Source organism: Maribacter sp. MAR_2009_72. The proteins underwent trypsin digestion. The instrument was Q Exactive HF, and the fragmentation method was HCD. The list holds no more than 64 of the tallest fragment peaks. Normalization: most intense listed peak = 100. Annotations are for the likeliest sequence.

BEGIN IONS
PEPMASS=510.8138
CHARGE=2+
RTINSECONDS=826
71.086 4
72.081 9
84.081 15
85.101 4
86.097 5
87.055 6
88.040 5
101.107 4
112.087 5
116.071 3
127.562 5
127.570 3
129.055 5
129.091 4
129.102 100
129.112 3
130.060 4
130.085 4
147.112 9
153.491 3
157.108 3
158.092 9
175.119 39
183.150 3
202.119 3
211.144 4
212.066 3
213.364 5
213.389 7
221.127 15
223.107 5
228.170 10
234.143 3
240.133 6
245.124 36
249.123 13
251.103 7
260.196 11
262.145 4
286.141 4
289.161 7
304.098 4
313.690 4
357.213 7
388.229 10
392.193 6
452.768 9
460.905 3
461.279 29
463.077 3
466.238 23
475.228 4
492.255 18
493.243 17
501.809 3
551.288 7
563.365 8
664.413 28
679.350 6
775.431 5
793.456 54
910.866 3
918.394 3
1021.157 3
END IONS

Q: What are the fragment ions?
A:
| m/z | ion |
|---|---|
| 793.456 | y6 |
| 175.119 | y1 |
| 461.279 | y7^2 |
| 664.413 | y5 |
| 84.081 | imm(K-NH3) |
| 228.170 | b2 |
| 388.229 | y6-H2O^2 |
| 158.092 | y1-NH3 |
| 72.081 | imm(V) |
| 452.768 | y7-NH3^2 |
| 563.365 | y4 |
| 357.213 | b3 |
| 86.097 | imm(L/I) |
| 112.087 | imm(R-NH3) |
| 101.107 | imm(K) |
| 211.144 | b2-NH3 |
| 157.108 | y1-H2O |
| 501.809 | prec-H2O^2 |
| 129.112 | imm(R) |

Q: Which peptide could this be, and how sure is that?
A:
1. VKETFIKR, probability 98%

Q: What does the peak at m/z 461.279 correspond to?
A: Ion y7^2 is the peak at m/z 461.279: the last 7 residues (KETFIKR), charge 2+.

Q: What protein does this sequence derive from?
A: Lysine--tRNA ligase (lysS, A0ABY0TZG1, Maribacter dokdonensis), residues 174 to 181; number of other genes with the same peptide: 1.

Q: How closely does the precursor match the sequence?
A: Calculation gives m/z 510.8137, hence an error of +0.3 ppm.

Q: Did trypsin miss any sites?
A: 2 missed, following K2 and K7.